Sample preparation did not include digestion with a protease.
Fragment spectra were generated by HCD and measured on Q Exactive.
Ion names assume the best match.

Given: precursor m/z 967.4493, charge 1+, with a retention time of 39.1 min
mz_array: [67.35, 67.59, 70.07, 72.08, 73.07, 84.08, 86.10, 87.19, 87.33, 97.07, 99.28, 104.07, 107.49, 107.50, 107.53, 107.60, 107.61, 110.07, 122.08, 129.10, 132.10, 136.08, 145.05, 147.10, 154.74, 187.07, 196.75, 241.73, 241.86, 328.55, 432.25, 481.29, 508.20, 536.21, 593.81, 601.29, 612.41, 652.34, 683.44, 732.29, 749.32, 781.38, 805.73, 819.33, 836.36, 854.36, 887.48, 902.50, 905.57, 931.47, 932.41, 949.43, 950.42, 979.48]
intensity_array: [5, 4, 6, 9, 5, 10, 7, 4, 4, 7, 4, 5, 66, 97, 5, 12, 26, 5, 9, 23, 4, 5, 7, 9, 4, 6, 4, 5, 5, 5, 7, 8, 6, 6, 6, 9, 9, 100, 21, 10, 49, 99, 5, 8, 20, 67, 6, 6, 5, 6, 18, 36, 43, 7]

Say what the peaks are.
132.10 [y1 +L]; 432.25 [y4 +GRS]; 652.34 [y6 +GY]; 781.38 [y7 +E]; 187.07 [b2 +GE]; 749.32 [b7]; 836.36 [b8 +S]; 732.29 [b7-NH3]; 819.33 [b8-NH3]; 949.43 [precursor-H2O]; 950.42 [precursor-NH3]; 86.10 [immonium L/I]; 136.08 [immonium Y]

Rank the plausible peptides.
GEEGYGRSL (prob. 99%)